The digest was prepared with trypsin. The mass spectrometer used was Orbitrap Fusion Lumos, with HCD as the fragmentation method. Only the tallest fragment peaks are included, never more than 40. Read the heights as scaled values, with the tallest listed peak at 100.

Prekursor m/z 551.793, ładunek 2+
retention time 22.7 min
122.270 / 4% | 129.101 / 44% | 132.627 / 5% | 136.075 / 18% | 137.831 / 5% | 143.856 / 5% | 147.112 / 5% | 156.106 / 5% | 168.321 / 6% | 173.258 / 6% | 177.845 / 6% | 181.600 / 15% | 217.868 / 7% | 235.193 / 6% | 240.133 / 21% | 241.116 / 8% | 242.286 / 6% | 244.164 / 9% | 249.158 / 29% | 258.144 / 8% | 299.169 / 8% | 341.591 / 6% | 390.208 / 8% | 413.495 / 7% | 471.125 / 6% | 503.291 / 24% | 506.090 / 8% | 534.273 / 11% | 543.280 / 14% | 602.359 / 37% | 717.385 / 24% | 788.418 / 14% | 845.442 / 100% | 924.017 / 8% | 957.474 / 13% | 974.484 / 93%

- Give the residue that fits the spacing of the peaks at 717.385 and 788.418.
  The peaks are 71.033 apart, matching alanine (A) with residue mass 71.037.

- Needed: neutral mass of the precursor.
  Evaluating 2 × (m/z − 1.00728) gives 1101.571 Da.

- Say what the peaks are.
  240.133 = b2-H2O, 241.116 = b2-NH3, 258.144 = b2, 390.208 = y4, 503.291 = y5, 543.280 = precursor-NH3(2+), 602.359 = y6, 717.385 = y7, 788.418 = y8, 845.442 = y9, 974.484 = y10

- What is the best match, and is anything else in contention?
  {"KEGADVLTGGR": "99%"}